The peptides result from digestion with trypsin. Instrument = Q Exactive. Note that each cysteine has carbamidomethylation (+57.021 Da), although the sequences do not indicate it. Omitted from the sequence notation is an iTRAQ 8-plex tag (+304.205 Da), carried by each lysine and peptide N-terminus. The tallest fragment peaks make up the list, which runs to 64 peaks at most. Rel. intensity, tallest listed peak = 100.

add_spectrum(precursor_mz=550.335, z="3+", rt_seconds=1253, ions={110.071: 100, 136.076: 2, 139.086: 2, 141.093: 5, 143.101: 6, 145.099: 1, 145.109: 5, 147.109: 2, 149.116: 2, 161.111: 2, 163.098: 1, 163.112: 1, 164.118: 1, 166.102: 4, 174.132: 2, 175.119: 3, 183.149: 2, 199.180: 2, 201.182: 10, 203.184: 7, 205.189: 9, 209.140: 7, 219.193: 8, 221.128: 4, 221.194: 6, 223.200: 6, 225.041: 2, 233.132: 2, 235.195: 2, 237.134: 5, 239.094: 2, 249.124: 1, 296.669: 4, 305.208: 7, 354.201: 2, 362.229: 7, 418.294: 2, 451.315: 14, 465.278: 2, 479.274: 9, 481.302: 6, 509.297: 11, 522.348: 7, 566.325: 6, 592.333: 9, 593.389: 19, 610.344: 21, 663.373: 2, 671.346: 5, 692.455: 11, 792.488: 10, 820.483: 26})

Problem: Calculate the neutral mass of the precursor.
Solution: In daltons, 1647.983, from (m/z − 1.00728) × 3.

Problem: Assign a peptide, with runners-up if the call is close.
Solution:
1. GFTPLHVAAK: almost certain

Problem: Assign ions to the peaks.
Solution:
imm H 110.071
internal HV-CO 209.140
internal HV 237.134
cleaved tag 305.208
b1 362.229
y1 451.315
b6(2+) 479.274
a2 481.302
b2 509.297
y2 522.348
b3-H2O 592.333
y3 593.389
b3 610.344
y4 692.455
a5 792.488
b5 820.483

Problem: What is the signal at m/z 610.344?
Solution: What appears at m/z 610.344 is b3, namely the first 3 residues (GFT), charge 1+.

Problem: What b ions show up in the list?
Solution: b1, b2, b3, b5 and b6.

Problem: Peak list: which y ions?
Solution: y1, y2, y3 and y4.

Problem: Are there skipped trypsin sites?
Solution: Zero.